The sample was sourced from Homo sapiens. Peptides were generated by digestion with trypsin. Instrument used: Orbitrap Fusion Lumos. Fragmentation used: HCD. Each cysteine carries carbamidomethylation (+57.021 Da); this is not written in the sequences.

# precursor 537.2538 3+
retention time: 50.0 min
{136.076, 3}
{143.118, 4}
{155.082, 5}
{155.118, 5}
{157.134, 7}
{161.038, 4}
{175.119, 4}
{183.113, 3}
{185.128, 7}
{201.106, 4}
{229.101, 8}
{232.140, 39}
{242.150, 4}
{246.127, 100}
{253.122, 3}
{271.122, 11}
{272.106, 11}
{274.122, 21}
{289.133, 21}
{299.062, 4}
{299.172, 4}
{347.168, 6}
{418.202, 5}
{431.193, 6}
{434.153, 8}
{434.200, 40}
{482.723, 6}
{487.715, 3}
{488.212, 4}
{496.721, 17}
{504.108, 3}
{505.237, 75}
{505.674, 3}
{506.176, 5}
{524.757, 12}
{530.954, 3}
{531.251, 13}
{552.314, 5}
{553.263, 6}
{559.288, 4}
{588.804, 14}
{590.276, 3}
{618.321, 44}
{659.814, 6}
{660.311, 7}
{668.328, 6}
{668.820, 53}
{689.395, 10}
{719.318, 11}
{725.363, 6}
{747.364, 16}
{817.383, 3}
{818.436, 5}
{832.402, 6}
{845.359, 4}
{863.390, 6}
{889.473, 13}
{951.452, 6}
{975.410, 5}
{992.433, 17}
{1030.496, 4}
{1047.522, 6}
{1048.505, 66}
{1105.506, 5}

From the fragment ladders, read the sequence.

For the precursor at m/z 537.2538 in charge state 3+, the neutral mass is 1608.740 Da.

y series, reading in from the C-terminus, initial value water plus a proton (19.018):
y1 175.119: +156.101 = R
y2 232.140: +57.021 = G
y3 347.168: +115.028 = D
y4 434.200: +87.032 = S
y5 505.237: +71.037 = A
y6 618.321: +113.084 = L/I
y7 747.364: +129.043 = a mass that would fit E
y9 951.452: +204.088 = a gap that may be F + G (this step gives no order)
y10 1048.505: +97.053 = P
Delta mass, final y ion to intact peptide (MH+): 561.24 = a stretch that the mass alone does not identify

The b series is read from the N-terminus and starts from a proton (1.007):
b2 274.122: +273.115 = a gap that may be C(+57.02) + L/I, or S + W (this step gives no order)
b3 434.153: +160.031 = C(+57.02)
b? 863.390: +429.237 = a stretch that the mass alone does not identify
b? 992.433: +129.043 = a mass that would fit E

b 434.153 plus y 1048.505 differs from the neutral mass plus two protons by 128.10 = K

Partial sequence: {273.115}CKP{204.088}{129.043}LASDGR. Leu and Ile weigh the same, so both are written L.

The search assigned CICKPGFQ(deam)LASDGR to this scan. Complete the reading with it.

273.115: C(cam)I, 273.115 by calculation
204.088: GF, 204.090 by calculation
129.043: Q(deam), 129.043 by calculation
Calculated mass 1608.739 Da; observed 1608.740 Da.

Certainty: 99%
Peak assignments: 246.127 -> a2, 505.237 -> y5, 1048.505 -> y10, 668.820 -> y12^2, 618.321 -> y6, 434.200 -> y4, 232.140 -> y2, 274.122 -> b2, 289.133 -> int(CK), 992.433 -> b8, 496.721 -> b8^2, 747.364 -> y7, 588.804 -> y11^2, 531.251 -> p-18^3, 524.757 -> y10^2, 434.153 -> b3, 660.311 -> y12-17^2, 157.134 -> int(LA-28), 185.128 -> int(LA), 553.263 -> b9^2, 659.814 -> y12-18^2, 347.168 -> y3, 431.193 -> int(PGFQ(deam)), 863.390 -> b7, 725.363 -> y13^2, 951.452 -> y9, 975.410 -> b8-17, 155.082 -> int(PG), 1030.496 -> y10-18, 175.119 -> y1, 488.212 -> y5-17, 253.122 -> y5^2, 487.715 -> b8-18^2